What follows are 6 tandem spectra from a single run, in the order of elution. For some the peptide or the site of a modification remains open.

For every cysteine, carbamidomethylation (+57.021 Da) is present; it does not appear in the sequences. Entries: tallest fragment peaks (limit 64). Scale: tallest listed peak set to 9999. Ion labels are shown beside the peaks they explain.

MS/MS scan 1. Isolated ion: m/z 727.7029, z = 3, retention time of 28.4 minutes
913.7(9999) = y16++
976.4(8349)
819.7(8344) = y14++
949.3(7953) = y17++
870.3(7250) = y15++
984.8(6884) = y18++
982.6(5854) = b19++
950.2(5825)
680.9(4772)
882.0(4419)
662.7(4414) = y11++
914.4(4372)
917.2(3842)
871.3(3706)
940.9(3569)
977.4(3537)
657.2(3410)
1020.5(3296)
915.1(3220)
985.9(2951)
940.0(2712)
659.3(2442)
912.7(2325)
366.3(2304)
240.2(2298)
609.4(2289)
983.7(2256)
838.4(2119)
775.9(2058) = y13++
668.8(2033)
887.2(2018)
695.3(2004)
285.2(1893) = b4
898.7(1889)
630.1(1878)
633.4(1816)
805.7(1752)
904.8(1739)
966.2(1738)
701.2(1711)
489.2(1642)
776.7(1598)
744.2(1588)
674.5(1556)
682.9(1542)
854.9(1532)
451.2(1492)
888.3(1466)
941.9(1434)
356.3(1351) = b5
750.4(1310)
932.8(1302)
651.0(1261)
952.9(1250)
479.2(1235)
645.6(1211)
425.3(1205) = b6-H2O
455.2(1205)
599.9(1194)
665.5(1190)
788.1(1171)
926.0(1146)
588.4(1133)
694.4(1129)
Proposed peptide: AAAAASTSVKPIFSRDM(+15.99)NEAK
Reliability: doubtful
Also possible: none close

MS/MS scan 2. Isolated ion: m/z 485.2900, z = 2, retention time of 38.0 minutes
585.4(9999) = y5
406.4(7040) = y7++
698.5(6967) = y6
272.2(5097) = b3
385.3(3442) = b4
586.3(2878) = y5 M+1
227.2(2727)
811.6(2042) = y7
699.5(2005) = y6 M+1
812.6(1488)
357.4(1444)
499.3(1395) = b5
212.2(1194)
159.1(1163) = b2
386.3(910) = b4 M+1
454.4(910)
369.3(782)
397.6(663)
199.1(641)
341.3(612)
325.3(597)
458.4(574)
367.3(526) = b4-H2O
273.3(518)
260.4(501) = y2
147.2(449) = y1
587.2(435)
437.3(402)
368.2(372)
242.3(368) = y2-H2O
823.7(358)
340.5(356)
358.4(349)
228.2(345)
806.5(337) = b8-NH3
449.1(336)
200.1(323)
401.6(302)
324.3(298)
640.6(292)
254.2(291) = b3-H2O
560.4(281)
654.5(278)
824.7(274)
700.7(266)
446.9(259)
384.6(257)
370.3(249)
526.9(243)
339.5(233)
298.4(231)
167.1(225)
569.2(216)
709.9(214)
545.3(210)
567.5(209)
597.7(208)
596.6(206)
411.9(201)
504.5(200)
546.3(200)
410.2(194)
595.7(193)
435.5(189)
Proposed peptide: SALLNPNLK
Reliability: confident
Also possible: none close
Calculated mass: 968.5655 Da
Bond coverage: 6 of 8

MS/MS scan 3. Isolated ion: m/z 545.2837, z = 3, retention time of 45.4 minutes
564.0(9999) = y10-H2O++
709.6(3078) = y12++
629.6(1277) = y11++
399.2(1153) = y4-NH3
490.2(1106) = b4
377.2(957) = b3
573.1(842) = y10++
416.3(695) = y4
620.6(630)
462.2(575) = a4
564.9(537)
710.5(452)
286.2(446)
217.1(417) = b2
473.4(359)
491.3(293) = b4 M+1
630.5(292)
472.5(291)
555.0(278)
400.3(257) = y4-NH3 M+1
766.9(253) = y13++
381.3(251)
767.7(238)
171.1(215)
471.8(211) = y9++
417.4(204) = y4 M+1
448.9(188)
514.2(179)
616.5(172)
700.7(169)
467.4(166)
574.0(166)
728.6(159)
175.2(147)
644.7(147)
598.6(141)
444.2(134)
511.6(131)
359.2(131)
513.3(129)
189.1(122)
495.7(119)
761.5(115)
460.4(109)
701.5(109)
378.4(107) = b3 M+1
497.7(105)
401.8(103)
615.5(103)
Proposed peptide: TDCIW(+15.99)TILAKPGSR
Reliability: leaning
Also possible: none close

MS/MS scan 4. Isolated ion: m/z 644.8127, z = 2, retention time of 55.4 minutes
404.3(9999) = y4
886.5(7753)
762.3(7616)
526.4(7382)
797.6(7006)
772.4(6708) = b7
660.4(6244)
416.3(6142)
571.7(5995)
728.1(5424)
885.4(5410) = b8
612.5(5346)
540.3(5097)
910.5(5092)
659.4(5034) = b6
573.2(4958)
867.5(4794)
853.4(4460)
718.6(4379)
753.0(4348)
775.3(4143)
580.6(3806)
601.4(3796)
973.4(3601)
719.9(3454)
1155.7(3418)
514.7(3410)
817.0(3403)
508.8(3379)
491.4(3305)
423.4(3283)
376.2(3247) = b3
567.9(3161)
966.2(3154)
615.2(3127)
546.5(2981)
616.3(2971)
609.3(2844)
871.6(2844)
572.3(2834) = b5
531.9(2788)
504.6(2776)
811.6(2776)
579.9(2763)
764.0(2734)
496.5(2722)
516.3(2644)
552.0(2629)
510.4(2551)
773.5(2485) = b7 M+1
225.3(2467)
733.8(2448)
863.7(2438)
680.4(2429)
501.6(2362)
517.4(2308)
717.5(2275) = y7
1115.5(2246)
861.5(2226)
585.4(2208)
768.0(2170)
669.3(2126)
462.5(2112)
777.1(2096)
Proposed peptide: CSQPVSILSPNS
Reliability: leaning
Also possible: none close

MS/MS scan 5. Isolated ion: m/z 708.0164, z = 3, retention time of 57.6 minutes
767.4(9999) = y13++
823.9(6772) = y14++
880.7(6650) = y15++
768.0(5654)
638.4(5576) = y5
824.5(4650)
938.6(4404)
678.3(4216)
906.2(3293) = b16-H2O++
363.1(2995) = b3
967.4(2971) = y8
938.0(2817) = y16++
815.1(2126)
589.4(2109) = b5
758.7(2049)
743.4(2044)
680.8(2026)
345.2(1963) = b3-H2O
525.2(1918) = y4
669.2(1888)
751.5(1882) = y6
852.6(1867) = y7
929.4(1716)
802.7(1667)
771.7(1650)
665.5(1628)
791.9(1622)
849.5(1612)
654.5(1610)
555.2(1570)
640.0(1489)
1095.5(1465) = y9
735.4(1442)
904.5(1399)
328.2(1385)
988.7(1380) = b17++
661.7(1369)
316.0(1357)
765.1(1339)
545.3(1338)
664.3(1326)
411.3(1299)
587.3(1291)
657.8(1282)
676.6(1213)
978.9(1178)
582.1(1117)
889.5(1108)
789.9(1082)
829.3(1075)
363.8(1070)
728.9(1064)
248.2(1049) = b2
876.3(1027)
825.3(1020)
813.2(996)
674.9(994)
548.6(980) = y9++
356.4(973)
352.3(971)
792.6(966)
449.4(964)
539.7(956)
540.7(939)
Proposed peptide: CSDLLNPNLKDTIICAM(+15.99)K
Reliability: confident
Also possible: none close
Calculated mass: 2121.0268 Da
Bond coverage: 11 of 17

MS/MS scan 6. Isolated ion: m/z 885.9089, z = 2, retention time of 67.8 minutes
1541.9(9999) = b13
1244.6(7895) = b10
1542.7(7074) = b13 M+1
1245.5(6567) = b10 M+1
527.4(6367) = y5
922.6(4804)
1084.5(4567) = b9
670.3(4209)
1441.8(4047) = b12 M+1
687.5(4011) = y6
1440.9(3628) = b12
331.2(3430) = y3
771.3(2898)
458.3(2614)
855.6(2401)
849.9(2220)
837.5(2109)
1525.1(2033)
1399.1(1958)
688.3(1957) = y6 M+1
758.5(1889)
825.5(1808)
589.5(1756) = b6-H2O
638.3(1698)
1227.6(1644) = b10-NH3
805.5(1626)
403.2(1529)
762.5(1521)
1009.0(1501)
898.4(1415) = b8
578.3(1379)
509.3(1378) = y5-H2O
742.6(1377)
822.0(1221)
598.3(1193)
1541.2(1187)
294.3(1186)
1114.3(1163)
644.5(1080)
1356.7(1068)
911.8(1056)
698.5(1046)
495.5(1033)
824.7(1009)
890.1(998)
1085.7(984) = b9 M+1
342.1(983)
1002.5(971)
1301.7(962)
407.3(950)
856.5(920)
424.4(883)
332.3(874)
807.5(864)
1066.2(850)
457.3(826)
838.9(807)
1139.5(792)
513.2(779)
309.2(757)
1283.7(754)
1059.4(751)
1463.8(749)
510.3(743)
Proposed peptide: EGSVFSKYWCPVTPN
Reliability: fairly confident
Also possible: none close
Calculated mass: 1769.8083 Da
Bond coverage: 5 of 14

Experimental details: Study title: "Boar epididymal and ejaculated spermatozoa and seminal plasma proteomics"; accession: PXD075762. The specimen is from Sus scrofa domesticus. The study characterises the proteomes of boar epididymal spermatozoa, ejaculated spermatozoa and seminal plasma to identify seminal plasma proteins bound to ejaculated sperm. Pooled samples from several boars were separated by SDS-PAGE into 20 gel bands each, and each band was analysed by nanoLC-MS/MS, in technical triplicate for the sperm samples. Recorded for this sample: strain: Pietrain; material: ejaculated spermatozoa; health: mature fertile; fraction: gel band 18; extract: SDS extraction, SDS-PAGE in-gel tryptic digest. Proteolysis: trypsin. The instrument was LTQ Orbitrap Velos, and the fragmentation method was CID. Low-resolution MS/MS; allow 0.5 m/z on fragment masses.